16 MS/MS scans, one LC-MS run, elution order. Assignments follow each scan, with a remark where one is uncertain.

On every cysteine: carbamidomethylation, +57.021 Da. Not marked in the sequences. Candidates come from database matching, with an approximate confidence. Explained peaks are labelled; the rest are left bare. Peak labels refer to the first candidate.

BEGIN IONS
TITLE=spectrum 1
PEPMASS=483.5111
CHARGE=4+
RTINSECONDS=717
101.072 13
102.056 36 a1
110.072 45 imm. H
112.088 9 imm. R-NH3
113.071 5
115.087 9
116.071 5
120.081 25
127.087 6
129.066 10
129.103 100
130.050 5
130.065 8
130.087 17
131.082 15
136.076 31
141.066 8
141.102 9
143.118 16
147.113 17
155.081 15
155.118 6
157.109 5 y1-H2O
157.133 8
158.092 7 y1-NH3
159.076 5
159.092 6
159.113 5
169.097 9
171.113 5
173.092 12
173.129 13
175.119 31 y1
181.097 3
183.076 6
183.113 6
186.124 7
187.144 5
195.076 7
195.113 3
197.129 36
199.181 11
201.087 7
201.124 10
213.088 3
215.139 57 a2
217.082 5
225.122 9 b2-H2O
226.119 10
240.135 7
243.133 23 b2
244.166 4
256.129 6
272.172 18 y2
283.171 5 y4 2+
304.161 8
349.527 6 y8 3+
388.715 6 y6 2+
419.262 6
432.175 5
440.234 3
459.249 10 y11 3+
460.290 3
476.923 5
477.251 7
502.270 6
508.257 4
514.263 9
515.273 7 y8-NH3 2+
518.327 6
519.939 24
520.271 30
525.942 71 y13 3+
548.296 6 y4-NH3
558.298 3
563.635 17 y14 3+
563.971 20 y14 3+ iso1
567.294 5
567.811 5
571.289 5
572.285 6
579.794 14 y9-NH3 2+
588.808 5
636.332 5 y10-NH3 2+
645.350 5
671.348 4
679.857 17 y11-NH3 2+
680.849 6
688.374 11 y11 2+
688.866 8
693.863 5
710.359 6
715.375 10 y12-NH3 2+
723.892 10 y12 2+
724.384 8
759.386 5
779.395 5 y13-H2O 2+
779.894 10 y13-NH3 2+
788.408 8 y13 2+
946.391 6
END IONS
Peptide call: ELIEASLERNPNHRPR
ID confidence: confident, 99%

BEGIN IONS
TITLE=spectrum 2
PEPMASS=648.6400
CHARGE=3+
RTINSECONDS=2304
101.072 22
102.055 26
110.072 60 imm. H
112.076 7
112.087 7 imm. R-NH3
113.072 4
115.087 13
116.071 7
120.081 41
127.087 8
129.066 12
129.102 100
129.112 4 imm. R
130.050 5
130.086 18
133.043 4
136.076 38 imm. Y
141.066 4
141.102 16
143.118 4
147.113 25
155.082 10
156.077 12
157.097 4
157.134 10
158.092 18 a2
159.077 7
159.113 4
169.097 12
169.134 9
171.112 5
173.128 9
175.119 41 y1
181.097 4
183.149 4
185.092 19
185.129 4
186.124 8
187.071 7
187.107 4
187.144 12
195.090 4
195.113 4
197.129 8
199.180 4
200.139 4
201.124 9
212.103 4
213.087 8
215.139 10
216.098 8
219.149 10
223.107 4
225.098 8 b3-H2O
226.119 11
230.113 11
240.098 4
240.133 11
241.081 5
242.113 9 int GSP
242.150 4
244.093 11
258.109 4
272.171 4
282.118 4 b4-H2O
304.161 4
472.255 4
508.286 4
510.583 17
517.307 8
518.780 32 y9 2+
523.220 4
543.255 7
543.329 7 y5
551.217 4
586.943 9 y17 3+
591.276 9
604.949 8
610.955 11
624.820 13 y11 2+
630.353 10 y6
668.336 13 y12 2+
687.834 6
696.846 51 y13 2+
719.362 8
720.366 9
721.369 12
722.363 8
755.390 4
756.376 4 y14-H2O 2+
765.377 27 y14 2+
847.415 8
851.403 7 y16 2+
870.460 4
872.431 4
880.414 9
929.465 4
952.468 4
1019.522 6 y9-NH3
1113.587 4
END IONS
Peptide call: [+43.0058]-AAGGDHGSPDSYRSPLASR
ID confidence: confident, 99%

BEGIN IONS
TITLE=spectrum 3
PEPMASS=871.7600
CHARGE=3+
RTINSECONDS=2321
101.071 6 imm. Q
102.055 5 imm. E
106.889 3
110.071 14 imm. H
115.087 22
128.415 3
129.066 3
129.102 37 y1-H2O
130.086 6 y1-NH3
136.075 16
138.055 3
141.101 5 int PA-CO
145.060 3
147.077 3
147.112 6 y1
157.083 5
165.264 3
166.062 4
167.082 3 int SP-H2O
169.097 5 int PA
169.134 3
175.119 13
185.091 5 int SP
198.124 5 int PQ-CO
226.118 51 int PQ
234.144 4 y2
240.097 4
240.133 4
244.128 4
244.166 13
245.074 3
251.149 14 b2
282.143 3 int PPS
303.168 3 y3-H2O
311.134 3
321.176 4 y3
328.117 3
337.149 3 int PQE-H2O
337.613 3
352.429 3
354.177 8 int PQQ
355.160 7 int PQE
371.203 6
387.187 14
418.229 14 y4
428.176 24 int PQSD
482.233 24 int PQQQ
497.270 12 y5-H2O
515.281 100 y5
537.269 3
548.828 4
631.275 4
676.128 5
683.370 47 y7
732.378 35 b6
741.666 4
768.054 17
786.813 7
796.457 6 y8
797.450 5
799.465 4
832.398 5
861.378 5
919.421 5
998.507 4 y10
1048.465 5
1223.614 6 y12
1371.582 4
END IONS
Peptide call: IHPQQQPQEESSPQSDIPAPPSSK selected as M+1
ID confidence: probable, 90%

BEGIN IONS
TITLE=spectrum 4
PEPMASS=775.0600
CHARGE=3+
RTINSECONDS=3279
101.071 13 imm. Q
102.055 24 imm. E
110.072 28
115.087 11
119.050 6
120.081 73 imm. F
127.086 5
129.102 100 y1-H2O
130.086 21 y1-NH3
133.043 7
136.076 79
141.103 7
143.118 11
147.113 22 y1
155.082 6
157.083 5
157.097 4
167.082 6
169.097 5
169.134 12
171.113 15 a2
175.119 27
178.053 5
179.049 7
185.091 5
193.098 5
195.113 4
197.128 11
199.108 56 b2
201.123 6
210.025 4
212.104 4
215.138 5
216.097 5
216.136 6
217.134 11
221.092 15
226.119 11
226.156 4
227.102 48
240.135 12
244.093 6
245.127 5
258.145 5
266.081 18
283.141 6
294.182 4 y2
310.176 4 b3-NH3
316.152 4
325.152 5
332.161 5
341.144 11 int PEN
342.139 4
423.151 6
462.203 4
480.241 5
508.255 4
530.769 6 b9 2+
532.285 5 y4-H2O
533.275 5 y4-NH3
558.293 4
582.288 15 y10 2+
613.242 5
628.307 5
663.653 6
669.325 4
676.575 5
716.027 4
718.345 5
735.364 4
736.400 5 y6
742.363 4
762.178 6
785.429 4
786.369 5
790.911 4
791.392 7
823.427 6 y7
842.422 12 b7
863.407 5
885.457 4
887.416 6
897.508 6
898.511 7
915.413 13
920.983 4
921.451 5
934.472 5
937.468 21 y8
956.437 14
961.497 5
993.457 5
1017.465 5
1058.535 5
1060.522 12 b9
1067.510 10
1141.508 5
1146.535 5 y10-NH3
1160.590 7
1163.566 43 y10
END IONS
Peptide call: TPKEKEEFAVPENSSVQQFK selected as M+1
ID confidence: probable, 90%

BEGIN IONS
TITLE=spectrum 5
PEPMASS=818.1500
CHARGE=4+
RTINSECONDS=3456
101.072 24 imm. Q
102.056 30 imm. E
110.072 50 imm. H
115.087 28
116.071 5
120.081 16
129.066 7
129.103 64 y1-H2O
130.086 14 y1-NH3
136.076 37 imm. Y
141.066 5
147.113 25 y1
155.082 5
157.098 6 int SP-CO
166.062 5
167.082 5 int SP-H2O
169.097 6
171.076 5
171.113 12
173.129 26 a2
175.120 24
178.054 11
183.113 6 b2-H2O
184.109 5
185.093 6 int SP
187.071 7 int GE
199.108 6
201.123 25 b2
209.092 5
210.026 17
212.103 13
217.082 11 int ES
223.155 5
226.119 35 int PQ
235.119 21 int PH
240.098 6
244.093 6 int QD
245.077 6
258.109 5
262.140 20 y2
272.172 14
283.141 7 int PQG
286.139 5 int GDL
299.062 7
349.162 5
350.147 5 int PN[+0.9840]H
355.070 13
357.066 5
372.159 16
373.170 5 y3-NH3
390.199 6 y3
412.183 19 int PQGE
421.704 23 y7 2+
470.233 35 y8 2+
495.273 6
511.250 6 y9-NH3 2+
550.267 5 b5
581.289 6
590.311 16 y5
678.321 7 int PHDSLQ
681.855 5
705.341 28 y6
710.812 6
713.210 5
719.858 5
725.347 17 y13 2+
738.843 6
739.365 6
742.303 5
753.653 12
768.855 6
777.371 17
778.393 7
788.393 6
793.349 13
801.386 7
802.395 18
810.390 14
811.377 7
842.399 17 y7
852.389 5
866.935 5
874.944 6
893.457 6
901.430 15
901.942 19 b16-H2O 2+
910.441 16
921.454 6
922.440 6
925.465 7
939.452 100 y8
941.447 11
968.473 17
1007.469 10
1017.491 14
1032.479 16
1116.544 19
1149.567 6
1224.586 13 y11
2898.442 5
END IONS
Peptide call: LSPN[+0.9840]HKVLHYGDLEESPQGEVPHDSLQDK
ID confidence: likely, 80%
Also possible: LSPNHKVLHYGDLEESPQGEVPHDSLQDK selected as M+1 (unlikely, 15%)
Deamidation and a 13C precursor both add about 1 Da.

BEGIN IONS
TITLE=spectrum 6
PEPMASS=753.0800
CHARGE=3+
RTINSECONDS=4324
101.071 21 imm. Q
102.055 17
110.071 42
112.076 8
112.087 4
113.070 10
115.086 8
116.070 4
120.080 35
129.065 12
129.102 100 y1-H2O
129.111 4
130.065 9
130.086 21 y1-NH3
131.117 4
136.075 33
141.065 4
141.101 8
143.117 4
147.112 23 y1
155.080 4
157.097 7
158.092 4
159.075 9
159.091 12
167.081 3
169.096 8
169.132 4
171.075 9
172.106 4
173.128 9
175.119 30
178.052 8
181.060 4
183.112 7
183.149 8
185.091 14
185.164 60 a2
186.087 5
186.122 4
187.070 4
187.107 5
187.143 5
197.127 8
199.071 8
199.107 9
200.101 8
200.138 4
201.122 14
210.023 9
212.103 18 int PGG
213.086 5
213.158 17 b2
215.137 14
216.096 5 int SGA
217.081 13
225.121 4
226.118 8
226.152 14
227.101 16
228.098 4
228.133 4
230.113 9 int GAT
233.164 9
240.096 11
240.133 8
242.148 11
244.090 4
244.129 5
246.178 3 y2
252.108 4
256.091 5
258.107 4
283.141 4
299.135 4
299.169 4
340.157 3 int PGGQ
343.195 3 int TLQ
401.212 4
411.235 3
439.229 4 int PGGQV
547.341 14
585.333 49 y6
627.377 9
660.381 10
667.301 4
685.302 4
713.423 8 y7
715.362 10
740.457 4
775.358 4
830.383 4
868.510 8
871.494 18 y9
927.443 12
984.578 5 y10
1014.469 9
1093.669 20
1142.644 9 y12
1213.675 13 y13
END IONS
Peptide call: VIDGTSGATLQASALSAKPGGQVK selected as M+1
ID confidence: probable, 90%

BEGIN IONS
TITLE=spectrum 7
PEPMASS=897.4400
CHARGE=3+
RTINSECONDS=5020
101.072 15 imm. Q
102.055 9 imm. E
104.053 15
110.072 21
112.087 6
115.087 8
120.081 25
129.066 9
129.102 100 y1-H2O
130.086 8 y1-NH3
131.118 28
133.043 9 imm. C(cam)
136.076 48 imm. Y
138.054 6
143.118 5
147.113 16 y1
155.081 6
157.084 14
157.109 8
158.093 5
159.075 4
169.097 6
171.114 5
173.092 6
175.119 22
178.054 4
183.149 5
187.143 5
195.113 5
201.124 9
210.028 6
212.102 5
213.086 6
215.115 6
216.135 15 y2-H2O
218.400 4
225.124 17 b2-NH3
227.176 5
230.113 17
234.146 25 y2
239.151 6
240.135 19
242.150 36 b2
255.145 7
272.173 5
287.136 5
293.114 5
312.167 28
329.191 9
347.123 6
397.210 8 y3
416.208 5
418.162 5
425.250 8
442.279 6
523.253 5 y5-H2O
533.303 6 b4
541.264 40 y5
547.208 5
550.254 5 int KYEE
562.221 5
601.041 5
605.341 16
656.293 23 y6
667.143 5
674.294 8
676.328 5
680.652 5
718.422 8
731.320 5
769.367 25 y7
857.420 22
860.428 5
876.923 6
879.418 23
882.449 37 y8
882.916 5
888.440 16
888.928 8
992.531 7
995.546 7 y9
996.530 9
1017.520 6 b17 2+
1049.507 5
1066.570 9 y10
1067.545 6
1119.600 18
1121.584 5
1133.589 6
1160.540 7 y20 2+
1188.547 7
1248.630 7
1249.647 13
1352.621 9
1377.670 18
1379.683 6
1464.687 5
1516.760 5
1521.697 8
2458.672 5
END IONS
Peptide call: IQKYEEAEKDCTQAILLDGSYSK selected as M+1
ID confidence: probable, 90%

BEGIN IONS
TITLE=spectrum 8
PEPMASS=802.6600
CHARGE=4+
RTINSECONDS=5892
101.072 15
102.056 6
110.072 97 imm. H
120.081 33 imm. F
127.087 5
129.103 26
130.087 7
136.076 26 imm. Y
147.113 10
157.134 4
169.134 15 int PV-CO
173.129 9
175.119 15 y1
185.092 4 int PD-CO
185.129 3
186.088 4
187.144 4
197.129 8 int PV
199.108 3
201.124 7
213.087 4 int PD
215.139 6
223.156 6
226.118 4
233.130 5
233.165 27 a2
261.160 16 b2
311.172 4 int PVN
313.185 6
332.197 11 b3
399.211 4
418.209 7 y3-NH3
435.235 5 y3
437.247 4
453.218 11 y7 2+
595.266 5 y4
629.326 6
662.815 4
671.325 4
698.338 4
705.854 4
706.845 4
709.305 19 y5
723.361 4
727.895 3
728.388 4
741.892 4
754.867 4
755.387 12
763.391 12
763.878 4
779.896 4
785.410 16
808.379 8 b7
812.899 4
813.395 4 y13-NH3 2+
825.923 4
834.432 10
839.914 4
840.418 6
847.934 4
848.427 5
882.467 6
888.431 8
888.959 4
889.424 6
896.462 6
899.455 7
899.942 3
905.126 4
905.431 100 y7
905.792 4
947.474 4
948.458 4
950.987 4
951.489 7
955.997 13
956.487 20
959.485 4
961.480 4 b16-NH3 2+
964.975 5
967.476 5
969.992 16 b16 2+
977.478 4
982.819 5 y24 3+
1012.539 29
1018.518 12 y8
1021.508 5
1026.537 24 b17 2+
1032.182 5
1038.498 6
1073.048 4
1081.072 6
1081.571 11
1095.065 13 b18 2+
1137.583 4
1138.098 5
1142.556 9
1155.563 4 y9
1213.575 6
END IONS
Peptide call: LFAYPDTHRHRLGPNYLHIPVNCPYR selected as M+1
ID confidence: probable, 90%

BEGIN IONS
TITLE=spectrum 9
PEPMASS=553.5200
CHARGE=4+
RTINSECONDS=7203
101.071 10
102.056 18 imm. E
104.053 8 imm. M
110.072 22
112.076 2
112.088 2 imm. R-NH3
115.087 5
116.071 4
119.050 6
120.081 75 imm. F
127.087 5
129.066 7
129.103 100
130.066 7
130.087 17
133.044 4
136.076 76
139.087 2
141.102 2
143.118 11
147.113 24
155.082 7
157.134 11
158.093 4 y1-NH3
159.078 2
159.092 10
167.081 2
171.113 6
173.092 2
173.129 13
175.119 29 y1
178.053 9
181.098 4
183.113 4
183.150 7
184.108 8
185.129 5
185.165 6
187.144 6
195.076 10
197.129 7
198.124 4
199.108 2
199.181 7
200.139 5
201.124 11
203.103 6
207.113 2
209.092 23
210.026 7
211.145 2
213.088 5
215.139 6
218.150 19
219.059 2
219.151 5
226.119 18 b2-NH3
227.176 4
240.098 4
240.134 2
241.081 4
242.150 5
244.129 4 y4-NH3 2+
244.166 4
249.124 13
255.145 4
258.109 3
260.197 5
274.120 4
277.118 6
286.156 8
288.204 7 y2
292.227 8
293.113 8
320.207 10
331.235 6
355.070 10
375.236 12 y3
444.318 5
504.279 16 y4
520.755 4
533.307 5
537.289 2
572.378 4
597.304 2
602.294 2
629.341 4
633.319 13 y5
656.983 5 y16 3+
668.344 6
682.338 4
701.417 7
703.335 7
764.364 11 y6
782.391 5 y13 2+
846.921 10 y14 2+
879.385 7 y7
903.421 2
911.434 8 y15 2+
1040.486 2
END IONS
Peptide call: NKFEEAERSLKDMEESIR
ID confidence: probable, 90%

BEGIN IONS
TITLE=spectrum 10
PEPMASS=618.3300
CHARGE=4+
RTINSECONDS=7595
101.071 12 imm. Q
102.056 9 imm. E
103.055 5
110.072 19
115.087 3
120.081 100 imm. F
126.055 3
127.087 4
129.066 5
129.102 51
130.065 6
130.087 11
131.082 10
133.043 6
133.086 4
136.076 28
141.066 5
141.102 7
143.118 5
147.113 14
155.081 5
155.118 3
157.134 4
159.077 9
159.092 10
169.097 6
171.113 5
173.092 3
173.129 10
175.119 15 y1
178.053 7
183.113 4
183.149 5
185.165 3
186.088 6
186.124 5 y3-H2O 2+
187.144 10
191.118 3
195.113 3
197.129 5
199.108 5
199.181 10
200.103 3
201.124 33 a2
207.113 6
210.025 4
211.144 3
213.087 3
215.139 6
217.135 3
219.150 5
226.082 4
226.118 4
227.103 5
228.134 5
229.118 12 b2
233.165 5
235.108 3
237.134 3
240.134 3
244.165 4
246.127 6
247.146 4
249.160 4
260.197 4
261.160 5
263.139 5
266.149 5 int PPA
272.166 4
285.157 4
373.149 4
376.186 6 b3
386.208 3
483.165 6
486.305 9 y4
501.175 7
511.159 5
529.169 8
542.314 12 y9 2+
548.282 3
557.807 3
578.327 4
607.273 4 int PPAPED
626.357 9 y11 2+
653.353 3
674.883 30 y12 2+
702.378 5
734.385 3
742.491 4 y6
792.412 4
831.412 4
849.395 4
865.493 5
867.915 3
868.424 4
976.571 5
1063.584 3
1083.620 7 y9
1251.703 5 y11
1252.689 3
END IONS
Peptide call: DLFVAN[+0.9840]VQSFPPAPEDKKPLTR
ID confidence: possible, 55%
Also possible: DLFVANVQ[+0.9840]SFPPAPEDKKPLTR (unlikely, 30%)
Same sequence; the site is what is uncertain.

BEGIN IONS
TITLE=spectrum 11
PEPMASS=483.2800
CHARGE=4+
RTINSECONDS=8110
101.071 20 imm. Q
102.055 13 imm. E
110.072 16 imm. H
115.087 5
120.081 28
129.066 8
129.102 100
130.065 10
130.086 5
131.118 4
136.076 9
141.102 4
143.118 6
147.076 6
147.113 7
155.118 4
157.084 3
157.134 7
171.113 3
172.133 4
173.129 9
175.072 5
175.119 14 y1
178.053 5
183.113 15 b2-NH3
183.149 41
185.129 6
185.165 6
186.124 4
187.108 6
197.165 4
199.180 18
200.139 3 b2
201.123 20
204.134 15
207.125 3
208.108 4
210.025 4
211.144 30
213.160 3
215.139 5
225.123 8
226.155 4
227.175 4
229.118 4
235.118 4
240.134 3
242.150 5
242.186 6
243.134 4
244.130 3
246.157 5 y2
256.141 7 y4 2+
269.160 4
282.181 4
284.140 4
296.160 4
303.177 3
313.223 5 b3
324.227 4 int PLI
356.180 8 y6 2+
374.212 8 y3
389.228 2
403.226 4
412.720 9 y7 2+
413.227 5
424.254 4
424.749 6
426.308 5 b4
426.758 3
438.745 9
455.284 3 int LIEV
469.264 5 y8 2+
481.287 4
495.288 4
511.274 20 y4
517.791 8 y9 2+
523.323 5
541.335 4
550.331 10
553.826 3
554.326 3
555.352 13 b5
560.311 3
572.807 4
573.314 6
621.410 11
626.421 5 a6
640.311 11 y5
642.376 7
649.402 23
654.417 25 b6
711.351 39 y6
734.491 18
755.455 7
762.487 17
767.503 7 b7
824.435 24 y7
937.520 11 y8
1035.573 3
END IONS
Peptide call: KALIEVLQ[+0.9840]PLIAEHQAR
ID confidence: likely, 65%
Also possible: KALIEVLQPLIAEHQAR selected as M+1 (unlikely, 25%)
Deamidation and a 13C precursor both add about 1 Da.

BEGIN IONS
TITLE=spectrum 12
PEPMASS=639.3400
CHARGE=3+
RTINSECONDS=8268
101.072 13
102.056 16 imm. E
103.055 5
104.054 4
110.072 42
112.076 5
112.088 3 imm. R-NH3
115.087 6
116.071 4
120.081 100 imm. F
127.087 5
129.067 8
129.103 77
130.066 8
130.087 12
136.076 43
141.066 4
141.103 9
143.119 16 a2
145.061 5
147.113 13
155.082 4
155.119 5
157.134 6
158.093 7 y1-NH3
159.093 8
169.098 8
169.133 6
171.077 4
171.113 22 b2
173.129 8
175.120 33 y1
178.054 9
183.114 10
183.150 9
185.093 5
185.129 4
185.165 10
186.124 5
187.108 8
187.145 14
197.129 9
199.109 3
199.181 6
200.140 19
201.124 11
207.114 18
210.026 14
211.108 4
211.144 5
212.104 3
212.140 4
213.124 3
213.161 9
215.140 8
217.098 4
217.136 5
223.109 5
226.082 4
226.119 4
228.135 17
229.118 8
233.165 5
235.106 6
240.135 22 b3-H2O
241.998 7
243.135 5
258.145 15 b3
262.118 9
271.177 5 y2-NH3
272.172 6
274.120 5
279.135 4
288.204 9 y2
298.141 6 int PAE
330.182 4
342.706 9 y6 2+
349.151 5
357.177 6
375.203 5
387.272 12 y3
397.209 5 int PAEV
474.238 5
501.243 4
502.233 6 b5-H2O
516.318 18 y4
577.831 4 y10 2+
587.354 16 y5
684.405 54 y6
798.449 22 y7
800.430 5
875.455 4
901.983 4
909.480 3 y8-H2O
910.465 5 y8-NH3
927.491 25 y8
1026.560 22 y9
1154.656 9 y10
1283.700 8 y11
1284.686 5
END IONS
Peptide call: LGSFN[+0.9840]LEKVENPAEVIR
ID confidence: probable, 95%

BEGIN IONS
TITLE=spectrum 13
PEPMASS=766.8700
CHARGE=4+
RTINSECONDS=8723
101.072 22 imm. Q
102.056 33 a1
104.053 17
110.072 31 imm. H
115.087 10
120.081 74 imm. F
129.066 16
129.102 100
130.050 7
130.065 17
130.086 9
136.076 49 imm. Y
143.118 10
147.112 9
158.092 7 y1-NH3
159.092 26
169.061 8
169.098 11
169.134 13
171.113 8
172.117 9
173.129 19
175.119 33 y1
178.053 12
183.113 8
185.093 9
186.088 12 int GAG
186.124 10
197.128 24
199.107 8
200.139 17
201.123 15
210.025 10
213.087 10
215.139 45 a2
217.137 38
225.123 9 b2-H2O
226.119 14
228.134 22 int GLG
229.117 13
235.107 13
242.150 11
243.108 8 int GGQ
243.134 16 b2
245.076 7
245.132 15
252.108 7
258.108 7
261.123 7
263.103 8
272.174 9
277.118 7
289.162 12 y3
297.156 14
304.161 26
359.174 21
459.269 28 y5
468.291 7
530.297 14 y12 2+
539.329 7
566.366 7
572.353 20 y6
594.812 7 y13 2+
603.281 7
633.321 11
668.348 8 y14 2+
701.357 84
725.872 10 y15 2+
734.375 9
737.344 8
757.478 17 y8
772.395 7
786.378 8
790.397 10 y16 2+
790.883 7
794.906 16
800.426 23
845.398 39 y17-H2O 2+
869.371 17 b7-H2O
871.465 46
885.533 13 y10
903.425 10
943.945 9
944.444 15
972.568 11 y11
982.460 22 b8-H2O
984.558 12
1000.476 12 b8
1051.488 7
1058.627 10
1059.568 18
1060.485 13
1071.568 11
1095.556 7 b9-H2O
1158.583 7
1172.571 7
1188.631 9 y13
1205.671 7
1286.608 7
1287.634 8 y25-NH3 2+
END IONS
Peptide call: EIETYHNLLEGGQEDFESSGAGKIGLGGR selected as M+1
ID confidence: likely, 65%
Also possible: EIETYHNLLEGGQ[+0.9840]EDFESSGAGKIGLGGR (unlikely, 25%)
Deamidation and a 13C precursor both add about 1 Da.

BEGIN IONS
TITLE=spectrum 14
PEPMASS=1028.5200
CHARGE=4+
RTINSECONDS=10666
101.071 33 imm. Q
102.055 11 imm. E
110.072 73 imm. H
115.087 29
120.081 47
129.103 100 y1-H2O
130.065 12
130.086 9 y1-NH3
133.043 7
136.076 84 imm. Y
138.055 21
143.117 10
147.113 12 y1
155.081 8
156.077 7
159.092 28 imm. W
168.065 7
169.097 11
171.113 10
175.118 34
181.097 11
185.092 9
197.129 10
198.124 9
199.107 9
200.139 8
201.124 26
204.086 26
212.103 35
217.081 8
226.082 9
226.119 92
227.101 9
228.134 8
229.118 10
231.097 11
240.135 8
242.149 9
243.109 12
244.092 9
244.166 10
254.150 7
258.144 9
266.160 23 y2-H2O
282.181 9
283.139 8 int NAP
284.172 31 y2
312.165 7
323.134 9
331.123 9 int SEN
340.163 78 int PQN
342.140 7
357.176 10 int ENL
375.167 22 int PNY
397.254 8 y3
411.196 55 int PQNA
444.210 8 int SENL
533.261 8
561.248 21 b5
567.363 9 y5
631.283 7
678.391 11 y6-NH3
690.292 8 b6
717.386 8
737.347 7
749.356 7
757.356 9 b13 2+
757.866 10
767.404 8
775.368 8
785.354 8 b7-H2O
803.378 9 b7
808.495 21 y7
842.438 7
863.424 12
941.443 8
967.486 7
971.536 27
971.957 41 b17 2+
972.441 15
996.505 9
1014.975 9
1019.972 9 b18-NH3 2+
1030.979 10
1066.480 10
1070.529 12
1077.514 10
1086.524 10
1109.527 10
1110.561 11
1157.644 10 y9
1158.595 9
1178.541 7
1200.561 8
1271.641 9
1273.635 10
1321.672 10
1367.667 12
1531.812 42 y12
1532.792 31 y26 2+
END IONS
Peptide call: STDKEEIKDQPQNVSENLLPQNAPNYWYLQGLIHK selected as M+1
ID confidence: likely, 70%
Also possible: STDKEEIKDQPQNVSEN[+0.9840]LLPQNAPNYWYLQGLIHK (unlikely, 10%)

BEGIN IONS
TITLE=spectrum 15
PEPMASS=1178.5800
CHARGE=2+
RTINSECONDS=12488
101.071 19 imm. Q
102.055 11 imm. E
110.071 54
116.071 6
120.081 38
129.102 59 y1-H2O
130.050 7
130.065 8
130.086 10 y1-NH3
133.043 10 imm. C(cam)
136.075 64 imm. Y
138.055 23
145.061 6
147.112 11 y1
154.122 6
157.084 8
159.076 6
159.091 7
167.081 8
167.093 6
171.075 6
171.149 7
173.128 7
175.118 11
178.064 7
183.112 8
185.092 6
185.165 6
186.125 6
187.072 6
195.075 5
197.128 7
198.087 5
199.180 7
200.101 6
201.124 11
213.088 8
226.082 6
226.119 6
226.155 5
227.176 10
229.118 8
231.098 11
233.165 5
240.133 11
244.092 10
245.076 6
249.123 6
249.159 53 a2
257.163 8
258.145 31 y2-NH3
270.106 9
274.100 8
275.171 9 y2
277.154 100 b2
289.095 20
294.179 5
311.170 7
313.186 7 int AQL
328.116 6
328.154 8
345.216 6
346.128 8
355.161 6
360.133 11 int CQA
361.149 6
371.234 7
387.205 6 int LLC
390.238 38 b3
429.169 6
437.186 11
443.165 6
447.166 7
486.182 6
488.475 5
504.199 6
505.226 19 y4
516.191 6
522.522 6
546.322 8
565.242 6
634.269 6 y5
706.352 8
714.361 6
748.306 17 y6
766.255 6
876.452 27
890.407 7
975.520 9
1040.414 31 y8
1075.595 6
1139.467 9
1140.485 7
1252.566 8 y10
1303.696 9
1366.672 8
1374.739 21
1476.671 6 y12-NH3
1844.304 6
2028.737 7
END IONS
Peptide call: YLLLCQAQLLVYENEDDQK selected as M+1
ID confidence: probable, 85%

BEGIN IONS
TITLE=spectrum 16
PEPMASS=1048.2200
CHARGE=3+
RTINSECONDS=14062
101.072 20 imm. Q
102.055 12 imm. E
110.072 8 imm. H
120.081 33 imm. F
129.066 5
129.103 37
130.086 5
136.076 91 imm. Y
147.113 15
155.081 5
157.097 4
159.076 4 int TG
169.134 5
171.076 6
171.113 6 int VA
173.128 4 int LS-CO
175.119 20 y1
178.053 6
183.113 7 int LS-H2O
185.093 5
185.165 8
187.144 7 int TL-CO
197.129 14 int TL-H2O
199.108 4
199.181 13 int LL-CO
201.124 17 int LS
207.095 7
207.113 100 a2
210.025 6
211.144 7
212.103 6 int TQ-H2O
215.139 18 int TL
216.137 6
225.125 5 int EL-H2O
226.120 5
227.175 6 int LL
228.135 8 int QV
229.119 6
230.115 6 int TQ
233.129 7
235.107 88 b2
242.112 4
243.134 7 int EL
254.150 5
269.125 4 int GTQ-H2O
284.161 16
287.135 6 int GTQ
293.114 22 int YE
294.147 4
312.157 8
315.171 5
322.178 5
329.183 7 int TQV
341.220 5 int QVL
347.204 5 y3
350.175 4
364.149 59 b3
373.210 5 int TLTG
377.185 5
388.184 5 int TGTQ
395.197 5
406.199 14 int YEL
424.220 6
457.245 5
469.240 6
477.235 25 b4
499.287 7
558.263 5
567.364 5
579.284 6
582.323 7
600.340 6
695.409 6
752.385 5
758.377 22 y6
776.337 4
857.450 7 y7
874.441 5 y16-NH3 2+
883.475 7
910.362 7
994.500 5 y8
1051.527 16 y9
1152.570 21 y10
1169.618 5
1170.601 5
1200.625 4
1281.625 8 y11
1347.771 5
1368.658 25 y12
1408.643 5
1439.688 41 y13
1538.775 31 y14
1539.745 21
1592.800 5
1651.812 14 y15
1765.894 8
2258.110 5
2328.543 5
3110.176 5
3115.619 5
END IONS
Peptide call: AYELSTLTGTQVLLLVASETGHVYTFATR selected as M+1
ID confidence: probable, 85%

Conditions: Sampled organism(s): Homo sapiens. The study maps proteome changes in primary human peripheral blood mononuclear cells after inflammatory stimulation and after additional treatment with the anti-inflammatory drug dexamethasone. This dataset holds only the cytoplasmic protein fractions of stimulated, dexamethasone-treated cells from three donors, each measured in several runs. Conditions of this sample: material: peripheral blood mononuclear cells; treatment: inflammatory stimulation plus dexamethasone; extract: cytoplasmic proteins. Digestion: trypsin. Fragmentation used: HCD.